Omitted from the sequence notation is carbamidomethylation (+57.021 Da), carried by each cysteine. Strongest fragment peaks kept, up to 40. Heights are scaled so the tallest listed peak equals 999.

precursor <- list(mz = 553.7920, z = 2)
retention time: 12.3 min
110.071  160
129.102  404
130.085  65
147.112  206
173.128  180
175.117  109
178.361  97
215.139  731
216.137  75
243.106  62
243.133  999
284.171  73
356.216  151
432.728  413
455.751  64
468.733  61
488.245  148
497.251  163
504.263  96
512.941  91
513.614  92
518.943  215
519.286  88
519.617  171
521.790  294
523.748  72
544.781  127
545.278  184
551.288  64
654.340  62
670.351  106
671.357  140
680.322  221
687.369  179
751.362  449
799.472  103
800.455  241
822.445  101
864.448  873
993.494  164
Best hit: LELAEM(ox)KEK
Probability: 0.99
Alternatives: nothing close
Calculated monoisotopic mass: 1105.5689 Da; Precursor error: +0.5 ppm; Share of listed intensity explained: 73%; Bond coverage: 6 of 8; Source protein: c-Myc-binding protein (MYCBP, Q99417); Measured neutral mass: 1105.569 Da
Peaks accounted for: 129.102: y1-H2O+ | 130.085: y1-NH3+ | 147.112: y1+ | 215.139: a2+ | 243.133: b2+ | 356.216: b3+ | 432.728: y7++ | 488.245: y8-H2O++ | 497.251: y8++ | 521.790: precursor-CH4SO++ | 544.781: precursor-H2O++ | 545.278: precursor-NH3++ | 551.288: y4+ | 680.322: y5+ | 687.369: y6-CH4SO+ | 751.362: y6+ | 800.455: y7-CH4SO+ | 864.448: y7+ | 993.494: y8+

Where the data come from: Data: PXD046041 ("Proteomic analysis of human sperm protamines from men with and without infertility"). Derived from Homo sapiens. Sample details: material: sperm; extract: acid-extracted protamines, gel bands of protamine 1 and 2. The digest was prepared with trypsin. Recorded on Orbitrap Fusion Lumos.